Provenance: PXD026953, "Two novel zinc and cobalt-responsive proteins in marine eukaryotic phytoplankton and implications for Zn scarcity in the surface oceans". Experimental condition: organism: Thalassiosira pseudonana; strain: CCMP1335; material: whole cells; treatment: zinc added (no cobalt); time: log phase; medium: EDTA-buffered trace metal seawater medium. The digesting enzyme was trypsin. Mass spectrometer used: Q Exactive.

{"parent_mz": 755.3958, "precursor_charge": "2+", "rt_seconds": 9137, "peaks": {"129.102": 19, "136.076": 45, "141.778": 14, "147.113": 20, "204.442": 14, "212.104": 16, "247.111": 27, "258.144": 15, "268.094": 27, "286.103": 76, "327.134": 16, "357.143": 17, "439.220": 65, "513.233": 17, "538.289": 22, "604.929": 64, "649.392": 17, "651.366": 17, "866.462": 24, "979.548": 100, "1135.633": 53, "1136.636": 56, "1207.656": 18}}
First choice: DSTAGVLSQLVYEK
Confidence in the match: very strong, 99%
Lower-ranked matches: none close
Calculated mass: 1508.7722 Da | Explained intensity: 72% | Backbone bonds with an ion: 7 of 13 | Protein: phosphoenolpyruvate carboxylase (PEPC2, W8VLS4)
Interpreted peaks: 129.102 [y1-18] | 136.076 [immonium Y] | 147.113 [y1] | 258.144 [y2-18] | 286.103 [b3-18] | 357.143 [b4-18] | 439.220 [y3] | 513.233 [b6-18] | 538.289 [y4] | 651.366 [y5] | 866.462 [y7] | 979.548 [y8] | 1135.633 [y10] | 1136.636 [y10 13C]